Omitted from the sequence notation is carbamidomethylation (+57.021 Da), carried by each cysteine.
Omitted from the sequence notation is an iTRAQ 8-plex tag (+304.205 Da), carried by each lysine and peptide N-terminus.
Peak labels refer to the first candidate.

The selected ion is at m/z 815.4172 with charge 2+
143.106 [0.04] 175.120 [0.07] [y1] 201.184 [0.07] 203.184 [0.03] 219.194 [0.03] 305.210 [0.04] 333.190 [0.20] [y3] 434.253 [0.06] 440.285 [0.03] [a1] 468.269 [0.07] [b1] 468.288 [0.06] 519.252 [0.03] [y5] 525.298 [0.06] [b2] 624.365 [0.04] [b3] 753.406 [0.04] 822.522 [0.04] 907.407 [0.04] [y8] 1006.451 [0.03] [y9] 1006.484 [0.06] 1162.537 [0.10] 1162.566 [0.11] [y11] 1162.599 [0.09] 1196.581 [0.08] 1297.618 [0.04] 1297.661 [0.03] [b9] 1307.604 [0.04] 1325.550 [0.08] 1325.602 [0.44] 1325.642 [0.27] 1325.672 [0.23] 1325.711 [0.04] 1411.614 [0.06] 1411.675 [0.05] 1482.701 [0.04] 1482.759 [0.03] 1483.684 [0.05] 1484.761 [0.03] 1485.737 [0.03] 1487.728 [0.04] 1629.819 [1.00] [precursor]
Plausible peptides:
  YGVVVCEADTGR, probability 99%
Mods: only the fixed ones; Chemical formula: C62[13C]7H112N19[15N]O23S; Calculated mass: 1628.8135 Da; Error: +3.9 ppm; Cleavages seen: 7 of 11; Species: Felis catus; Order not fixed by the main ion series: V5-E7, A8-D9, T10-G11

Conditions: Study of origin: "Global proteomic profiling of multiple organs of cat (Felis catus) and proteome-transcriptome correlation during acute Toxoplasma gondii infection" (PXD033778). The sample originates from Felis catus. Experimental condition: time: 7 days post-infection. The protease used was trypsin. Analysis was carried out on TripleTOF 5600.